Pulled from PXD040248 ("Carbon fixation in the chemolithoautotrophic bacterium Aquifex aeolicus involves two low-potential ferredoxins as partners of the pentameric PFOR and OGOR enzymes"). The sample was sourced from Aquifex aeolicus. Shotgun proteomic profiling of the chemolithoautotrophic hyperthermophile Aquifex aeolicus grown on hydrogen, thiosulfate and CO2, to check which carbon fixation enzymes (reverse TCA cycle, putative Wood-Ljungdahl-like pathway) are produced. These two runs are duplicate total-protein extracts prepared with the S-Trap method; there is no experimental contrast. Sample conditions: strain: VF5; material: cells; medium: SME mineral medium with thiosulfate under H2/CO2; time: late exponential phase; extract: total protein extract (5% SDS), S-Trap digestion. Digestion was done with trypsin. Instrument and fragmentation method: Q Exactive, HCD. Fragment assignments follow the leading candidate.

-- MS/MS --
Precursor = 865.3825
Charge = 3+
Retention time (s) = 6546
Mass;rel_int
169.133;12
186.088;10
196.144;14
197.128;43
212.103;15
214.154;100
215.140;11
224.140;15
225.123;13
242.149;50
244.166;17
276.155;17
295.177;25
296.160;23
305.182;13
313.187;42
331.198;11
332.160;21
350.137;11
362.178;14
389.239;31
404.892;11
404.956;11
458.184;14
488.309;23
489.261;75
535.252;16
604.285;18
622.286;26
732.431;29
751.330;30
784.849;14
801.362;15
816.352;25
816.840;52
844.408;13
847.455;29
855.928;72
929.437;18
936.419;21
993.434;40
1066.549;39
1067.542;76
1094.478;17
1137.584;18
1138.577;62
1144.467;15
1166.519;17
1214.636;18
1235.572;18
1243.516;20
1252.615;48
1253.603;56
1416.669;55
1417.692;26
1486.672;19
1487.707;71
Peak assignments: y2 +PK at 244.166; y3 +S at 331.198; y5 +GM(ox) at 535.252; y6 +S at 622.286; y7 +E at 751.330; y9 +GQ at 936.419; y10 +G at 993.434; y11 +T at 1094.478; y3-18 at 313.187; y6-18 at 604.285; y10-64 at 929.437; b3-18 at 332.160
Peptide call: FTTIM(ox)VDNEVYGNTGGQESGM(ox)SPK
Confidence in the match: 90%
Chemical formula: C108H168N28O42S2
Intensity explained: 17%
Cleavages seen: 8 of 23
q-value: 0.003
Source protein: Ferredoxin oxidoreductase beta subunit (forB2, O67230)
Taxon: Aquifex aeolicus
Measured neutral mass: 2593.126 Da
Probably mixed in: QIAYNAGYDGSVVLEK (2+), giving b2 at 242.149; y2 at 276.155; y3 at 389.239; y4 at 488.309; y10 at 1066.549; y11 at 1137.584